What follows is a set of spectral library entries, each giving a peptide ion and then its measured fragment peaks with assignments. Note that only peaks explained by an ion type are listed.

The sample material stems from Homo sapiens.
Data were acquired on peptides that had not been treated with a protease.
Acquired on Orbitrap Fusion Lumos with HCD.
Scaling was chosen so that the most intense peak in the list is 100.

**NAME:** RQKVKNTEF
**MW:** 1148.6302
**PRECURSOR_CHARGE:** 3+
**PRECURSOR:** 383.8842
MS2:
120.081 : 100 [Imm-F]
166.086 : 77 [y1]
277.118 : 9 [y2-H2O]
285.167 : 11 [b2]
368.732 : 11 [b6-H2O++]
369.227 : 9 [b6-NH3++]
377.739 : 9 [b6++]
413.262 : 19 [b3]
419.256 : 19 [b7-H2O++]
419.750 : 14 [b7-NH3++]
428.262 : 20 [b7++]
483.778 : 8 [b8-H2O++]
484.273 : 12 [b8-NH3++]
484.337 : 10 [a4]
492.782 : 17 [b8++]
512.329 : 11 [b4]
640.429 : 12 [b5]
Confidence: 99%